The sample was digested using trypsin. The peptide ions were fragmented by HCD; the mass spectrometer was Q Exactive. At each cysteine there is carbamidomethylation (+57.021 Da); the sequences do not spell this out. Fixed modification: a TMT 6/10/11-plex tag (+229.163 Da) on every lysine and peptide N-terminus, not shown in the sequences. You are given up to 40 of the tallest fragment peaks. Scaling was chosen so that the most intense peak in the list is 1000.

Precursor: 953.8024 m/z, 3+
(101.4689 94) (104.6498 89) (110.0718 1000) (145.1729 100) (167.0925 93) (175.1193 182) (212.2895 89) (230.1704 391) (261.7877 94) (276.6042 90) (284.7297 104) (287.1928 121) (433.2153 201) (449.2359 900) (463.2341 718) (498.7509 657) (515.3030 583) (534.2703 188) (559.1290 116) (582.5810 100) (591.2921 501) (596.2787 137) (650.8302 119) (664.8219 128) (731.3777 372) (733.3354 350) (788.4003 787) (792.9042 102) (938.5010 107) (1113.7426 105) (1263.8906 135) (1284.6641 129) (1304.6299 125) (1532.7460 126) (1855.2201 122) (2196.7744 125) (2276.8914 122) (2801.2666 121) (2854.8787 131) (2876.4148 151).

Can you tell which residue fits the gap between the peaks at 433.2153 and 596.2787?
A residue mass of 163.0633, that of tyrosine (Y), matches the observed gap of 163.0634.

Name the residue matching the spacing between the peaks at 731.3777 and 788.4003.
Taking the difference yields 57.0226, in agreement with glycine (G), residue mass 57.0215.

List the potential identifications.
  GIDSEGHAANFVETEQIVHYSGNR | almost certain

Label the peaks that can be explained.
- imm H, 110.0718
- y1, 175.1193
- whole tag, 230.1704
- b1, 287.1928
- y4, 433.2153
- b7 2+, 463.2341
- b8 2+, 498.7509
- b3, 515.3030
- b9 2+, 534.2703
- b10 2+, 591.2921
- y5, 596.2787
- b11 2+, 664.8219
- b5, 731.3777
- y6, 733.3354
- b6, 788.4003